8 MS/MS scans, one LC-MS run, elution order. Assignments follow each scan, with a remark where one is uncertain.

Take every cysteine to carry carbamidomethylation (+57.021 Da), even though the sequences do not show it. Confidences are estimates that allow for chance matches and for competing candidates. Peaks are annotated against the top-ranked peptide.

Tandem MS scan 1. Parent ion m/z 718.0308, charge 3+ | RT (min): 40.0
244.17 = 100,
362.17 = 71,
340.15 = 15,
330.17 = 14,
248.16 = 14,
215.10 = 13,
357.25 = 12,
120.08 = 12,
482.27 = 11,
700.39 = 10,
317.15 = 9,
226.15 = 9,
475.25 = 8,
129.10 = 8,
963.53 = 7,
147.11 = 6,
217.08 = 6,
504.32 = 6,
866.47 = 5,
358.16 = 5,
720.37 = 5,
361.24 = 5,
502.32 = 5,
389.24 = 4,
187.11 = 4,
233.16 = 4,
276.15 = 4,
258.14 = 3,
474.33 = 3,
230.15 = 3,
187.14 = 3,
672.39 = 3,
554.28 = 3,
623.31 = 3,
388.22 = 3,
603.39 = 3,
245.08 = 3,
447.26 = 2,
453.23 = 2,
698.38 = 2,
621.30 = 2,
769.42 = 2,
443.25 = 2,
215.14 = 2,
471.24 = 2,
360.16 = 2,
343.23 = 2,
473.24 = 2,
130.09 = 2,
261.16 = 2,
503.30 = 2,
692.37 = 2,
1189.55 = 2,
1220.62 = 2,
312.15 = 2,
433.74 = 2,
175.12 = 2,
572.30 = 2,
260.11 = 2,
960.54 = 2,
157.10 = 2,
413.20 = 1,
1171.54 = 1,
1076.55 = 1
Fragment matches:
147.11: y1
244.17: y2
343.23: y3
698.38: y7
769.42: y8
866.47: y9
433.74: y9^2+
963.53: y10
482.27: y10^2+
503.30: b4
1189.55: b11
129.10: y1-H2O
130.09: y1-NH3
226.15: y2-H2O
1171.54: b11-H2O
120.08: immonium F
Rank 1: KNLFNNQGN(deam)ASPPAGPSNVPK
Match confidence: long shot
Not ruled out: KNLFNN(deam)QGNASPPAGPSNVPK [long shot]; KNLFN(deam)NQGNASPPAGPSNVPK [long shot]; KNLFNNQ(deam)GNASPPAGPSNVPK [long shot]
Protein's organism: Homo sapiens

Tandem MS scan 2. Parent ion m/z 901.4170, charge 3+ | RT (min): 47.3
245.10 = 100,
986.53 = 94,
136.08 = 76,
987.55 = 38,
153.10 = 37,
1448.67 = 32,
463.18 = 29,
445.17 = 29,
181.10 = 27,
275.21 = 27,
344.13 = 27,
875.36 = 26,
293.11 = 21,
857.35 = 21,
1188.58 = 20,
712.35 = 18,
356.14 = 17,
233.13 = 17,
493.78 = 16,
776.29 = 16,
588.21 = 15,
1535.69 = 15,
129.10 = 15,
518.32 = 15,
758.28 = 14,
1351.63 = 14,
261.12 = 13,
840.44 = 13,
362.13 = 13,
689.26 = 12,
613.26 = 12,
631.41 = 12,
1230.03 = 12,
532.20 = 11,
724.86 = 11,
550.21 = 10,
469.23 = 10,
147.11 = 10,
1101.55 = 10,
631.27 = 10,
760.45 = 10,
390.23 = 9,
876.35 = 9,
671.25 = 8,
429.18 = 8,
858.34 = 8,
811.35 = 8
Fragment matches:
147.11: y1
275.21: y2
390.23: y3
518.32: y4
631.41: y5
493.78: y8^2+
724.86: y12^2+
245.10: b2
588.21: b5
689.26: b6
776.29: b7
875.36: b8
129.10: y1-H2O
181.10: b2-CH4SO
671.25: b6-H2O
758.28: b7-H2O
857.35: b8-H2O
233.13: internal-PY-CO
261.12: internal-PY
293.11: internal-YE
344.13: internal-PMD
356.14: internal-PEE
445.17: internal-PMDT
463.18: internal-PYSD
469.23: internal-PEEL
532.20: internal-PMDTS
631.27: internal-PMDTSV
712.35: internal-PEELKD
136.08: immonium Y
Rank 1: PM(ox)PMDTSVYESPYSDPEELKDKK
Match confidence: near certain
Not ruled out: none
Mods: oxidation on M2
Precursor mass error: +5.6 ppm
Bonds covered: 12 of 22
Protein's organism: Homo sapiens

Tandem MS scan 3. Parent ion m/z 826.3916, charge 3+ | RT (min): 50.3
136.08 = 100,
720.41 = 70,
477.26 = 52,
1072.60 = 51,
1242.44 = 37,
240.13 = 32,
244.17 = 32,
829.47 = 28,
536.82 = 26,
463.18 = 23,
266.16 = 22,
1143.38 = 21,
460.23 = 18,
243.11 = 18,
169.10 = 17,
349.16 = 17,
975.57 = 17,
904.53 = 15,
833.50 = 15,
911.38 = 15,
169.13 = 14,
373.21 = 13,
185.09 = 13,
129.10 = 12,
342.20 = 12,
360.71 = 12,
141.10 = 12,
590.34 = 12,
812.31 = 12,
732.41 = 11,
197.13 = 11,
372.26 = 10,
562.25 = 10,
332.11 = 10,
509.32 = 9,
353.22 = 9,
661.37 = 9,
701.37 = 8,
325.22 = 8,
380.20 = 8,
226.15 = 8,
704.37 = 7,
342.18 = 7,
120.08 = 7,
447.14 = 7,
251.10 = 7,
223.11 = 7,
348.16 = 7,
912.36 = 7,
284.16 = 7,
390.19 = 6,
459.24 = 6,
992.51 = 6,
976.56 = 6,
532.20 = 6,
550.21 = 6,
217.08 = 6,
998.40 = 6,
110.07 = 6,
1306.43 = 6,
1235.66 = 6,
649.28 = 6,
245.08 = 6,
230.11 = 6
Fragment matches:
244.17: y2
372.26: y3
509.32: y4
720.41: y6
360.71: y6^2+
833.50: y7
904.53: y8
975.57: y9
536.82: y10^2+
197.13: b2
284.16: b3
562.25: b5
649.28: b6
911.38: b8
998.40: b9
129.10: y1-H2O
226.15: y2-H2O
169.13: a2
240.13: internal-PAA
332.11: internal-DSE
348.16: internal-PSY
349.16: internal-PNH
353.22: internal-PAAL
380.20: internal-NHK
447.14: internal-DSED
463.18: internal-PSYD
477.26: internal-PNHK
550.21: internal-PSYDS
110.07: immonium H
120.08: immonium F
136.08: immonium Y
Rank 1: VPSYDSFDSEDYPAALPNHKPK
Match confidence: near certain
Not ruled out: none
Mods: none
Precursor mass error: -0.7 ppm
Bonds covered: 14 of 21
Protein's organism: Homo sapiens

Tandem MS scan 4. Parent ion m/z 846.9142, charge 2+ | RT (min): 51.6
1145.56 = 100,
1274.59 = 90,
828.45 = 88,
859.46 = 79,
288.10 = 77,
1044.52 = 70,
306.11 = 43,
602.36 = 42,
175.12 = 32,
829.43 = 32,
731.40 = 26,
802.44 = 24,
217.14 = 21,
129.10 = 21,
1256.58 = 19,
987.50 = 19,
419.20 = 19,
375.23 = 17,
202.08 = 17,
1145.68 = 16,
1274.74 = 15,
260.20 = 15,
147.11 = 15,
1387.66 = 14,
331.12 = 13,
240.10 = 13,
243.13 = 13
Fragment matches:
175.12: y1
375.23: y3
602.36: y6
731.40: y7
802.44: y8
859.46: y9
306.11: b3
419.20: b4
288.10: b3-H2O
Rank 1: SSMIETGQGAEGGLSLR
Match confidence: near certain
Not ruled out: none
Mods: none
Precursor mass error: -0.6 ppm
Bonds covered: 8 of 16
Protein's organism: Homo sapiens

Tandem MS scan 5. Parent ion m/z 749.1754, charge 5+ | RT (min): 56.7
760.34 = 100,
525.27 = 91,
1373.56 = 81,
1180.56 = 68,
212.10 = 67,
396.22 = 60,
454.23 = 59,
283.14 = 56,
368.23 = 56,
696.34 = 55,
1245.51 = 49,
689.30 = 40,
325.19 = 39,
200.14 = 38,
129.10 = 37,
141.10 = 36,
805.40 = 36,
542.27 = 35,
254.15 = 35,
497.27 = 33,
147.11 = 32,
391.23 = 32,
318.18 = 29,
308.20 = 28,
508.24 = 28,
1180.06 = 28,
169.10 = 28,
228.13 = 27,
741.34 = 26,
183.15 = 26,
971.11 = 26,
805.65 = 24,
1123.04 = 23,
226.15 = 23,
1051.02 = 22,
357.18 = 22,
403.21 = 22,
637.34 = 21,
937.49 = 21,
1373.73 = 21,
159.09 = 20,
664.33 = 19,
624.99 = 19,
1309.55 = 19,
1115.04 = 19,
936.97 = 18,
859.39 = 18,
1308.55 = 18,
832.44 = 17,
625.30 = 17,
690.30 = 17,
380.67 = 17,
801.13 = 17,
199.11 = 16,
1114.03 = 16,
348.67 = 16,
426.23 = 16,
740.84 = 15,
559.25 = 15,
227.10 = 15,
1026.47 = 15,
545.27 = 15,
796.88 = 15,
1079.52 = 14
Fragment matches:
147.11: y1
318.18: y3
542.27: y5
689.30: y6
760.34: y7
380.67: y7^2+
559.25: y11^2+
637.34: y18^3+
169.10: b2
283.14: b3
396.22: b4
525.27: b5
129.10: y1-H2O
696.34: y7-CH4SO
348.67: y7-CH4SO^2+
508.24: b5-NH3
141.10: a2
368.23: a4
497.27: a5
308.20: internal-PPL
325.19: internal-PNL
357.18: internal-NLE
454.23: internal-PNLE
Rank 1: APNLEPPLPEEEKEGSDLRPVVIDGSNVAM(ox)SHGNK
Match confidence: very likely
Not ruled out: none
Mods: oxidation on M30
Precursor mass error: +2.4 ppm
Bonds covered: 11 of 34
Protein's organism: Homo sapiens

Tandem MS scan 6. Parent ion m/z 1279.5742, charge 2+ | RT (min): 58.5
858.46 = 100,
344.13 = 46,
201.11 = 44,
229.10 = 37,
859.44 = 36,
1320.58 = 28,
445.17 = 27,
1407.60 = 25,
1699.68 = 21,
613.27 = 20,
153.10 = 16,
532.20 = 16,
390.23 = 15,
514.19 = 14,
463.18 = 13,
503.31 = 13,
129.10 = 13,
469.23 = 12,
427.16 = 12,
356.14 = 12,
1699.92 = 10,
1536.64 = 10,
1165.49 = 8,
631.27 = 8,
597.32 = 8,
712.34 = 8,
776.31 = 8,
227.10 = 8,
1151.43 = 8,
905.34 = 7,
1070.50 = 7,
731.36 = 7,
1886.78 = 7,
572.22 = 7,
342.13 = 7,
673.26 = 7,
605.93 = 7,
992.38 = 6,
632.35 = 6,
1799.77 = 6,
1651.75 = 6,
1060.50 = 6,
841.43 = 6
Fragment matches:
390.23: y3
503.31: y4
632.35: y5
858.46: y7
1060.50: y9
229.10: b2
572.22: b5
673.26: b6
129.10: y1-H2O
841.43: y7-NH3
201.11: a2
342.13: internal-DPE
344.13: internal-PMD
356.14: internal-PEE
445.17: internal-PMDT
463.18: internal-PYSD
469.23: internal-PEEL
532.20: internal-PMDTS
597.32: internal-PEELK
631.27: internal-PMDTSV
712.34: internal-PEELKD
Rank 1: PMPMDTSVYESPYSDPEELKDK
Match confidence: very likely
Not ruled out: none
Mods: none
Precursor mass error: +3.8 ppm
Bonds covered: 8 of 21
Protein's organism: Homo sapiens

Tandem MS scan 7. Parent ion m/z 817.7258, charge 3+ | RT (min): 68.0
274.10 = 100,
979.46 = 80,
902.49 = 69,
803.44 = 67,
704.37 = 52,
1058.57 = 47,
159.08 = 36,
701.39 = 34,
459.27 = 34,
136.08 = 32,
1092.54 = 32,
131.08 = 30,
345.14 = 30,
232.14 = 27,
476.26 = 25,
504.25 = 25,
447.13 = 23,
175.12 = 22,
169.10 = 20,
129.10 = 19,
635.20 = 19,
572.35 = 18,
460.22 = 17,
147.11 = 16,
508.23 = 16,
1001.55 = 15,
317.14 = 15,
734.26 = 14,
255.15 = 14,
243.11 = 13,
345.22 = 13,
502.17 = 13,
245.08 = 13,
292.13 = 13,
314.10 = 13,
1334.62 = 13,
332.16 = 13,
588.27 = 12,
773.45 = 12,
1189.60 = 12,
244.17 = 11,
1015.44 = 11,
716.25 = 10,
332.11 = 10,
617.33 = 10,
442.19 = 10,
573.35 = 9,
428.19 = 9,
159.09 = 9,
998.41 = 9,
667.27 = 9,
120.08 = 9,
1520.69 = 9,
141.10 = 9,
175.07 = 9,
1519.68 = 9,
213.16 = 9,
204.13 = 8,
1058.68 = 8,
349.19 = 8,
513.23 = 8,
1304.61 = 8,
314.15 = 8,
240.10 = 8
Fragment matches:
175.12: y1
232.14: y2
345.22: y3
459.27: y4
572.35: y5
701.39: y6
159.08: b2
274.10: b3
345.14: b4
442.19: b5
513.23: b6
131.08: a2
317.14: a4
314.15: internal-QQG
332.16: internal-PAY
460.22: internal-PAYQ
588.27: internal-PAYQQ
136.08: immonium Y
Rank 1: SADAPAYQQGQN(deam)QLYNELNLGR
Match confidence: long shot
Not ruled out: SADAPAYQQGQNQLYN(deam)ELNLGR [long shot]; SADAPAYQQGQNQ(deam)LYNELNLGR [long shot]; SADAPAYQQ(deam)GQNQLYNELNLGR [long shot]

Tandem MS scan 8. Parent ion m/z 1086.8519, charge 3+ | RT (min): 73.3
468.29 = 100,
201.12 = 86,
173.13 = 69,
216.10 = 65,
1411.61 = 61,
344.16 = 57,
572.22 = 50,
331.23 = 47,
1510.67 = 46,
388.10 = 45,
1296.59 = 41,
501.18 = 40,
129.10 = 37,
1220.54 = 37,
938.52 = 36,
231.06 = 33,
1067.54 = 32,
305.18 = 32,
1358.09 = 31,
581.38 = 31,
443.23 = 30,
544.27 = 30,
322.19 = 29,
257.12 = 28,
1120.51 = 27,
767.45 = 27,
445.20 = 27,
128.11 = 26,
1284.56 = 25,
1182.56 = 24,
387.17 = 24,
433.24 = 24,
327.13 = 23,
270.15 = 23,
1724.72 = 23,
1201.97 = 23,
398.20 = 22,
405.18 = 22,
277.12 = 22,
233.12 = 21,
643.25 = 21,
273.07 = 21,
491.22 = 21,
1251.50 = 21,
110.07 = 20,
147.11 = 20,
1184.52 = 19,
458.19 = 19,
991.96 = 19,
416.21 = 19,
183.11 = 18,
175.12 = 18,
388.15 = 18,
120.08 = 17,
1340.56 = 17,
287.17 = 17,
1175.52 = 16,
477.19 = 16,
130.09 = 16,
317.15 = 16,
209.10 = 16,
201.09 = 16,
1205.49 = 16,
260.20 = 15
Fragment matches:
147.11: y1
260.20: y2
331.23: y3
468.29: y4
581.38: y5
767.45: y6
938.52: y8
201.12: b2
416.21: b4
544.27: b5
129.10: y1-H2O
130.09: y1-NH3
183.11: b2-H2O
270.15: b3-H2O
398.20: b4-H2O
173.13: a2
317.15: internal-TSQ
322.19: internal-LHA
344.16: internal-SQQ
387.17: internal-QFE-H2O
405.18: internal-QFE
445.20: internal-TSQQ
477.19: internal-FEAE
491.22: internal-SQQF
110.07: immonium H
120.08: immonium F
Rank 1: VTSQQFEAEAADEKDVVDNDEGNWLHAIK
Match confidence: very likely
Not ruled out: none
Mods: none
Precursor mass error: +6.9 ppm
Bonds covered: 10 of 28
Protein's organism: Homo sapiens

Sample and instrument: The sample was sourced from Homo sapiens. Sample details: clinical group: histologically normal; time: adult; material: CD8+ T cells; extract: basic reversed-phase peptide fractionation; method: basic reversed-phase fractionation, LTQ Orbitrap Elite; fraction: 06. Cleaved with trypsin. Fragmentation | HCD.